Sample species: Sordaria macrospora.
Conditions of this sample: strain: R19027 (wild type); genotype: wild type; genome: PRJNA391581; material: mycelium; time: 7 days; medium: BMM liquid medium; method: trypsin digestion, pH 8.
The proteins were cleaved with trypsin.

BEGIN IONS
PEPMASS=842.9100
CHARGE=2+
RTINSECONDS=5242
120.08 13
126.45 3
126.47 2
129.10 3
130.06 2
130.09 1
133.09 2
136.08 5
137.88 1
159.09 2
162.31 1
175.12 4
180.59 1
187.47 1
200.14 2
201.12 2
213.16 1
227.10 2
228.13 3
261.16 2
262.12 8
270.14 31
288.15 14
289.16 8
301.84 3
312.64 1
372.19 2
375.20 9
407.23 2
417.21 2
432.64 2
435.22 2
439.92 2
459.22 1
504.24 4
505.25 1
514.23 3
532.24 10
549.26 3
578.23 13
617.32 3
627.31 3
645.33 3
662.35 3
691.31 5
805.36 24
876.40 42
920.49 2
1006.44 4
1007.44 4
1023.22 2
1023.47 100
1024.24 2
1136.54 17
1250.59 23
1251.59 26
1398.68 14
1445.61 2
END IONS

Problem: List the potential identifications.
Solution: SSLFNIFANLC[Carbamidomethyl]ENR, near certain, 99%

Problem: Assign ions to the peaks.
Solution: imm F 120.08, y(1) 175.12, internal NI-CO 200.14, internal SL 201.12, internal NI 228.13, internal LF 261.16, internal FN 262.12, b(3)-H2O 270.14, b(3) 288.15, y(2) 289.16, internal LFN 375.20, a(4) 407.23, b(4)-H2O 417.21, b(4) 435.22, b(5)-NH3 532.24, b(5) 549.26, y(4) 578.23, b(6) 662.35, y(5) 691.31, y(6) 805.36, y(7) 876.40, y(8)-NH3 1006.44, y(8)-NH3 isotope 1007.44, y(8) 1023.47, y(9) 1136.54, y(10) 1250.59, y(10) isotope 1251.59

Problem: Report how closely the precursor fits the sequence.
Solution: Compared with the calculated m/z (842.9092), the error amounts to +0.9 ppm.

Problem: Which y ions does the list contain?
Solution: y1, y2, y4, y5, y6, y7, y8, y9 and y10.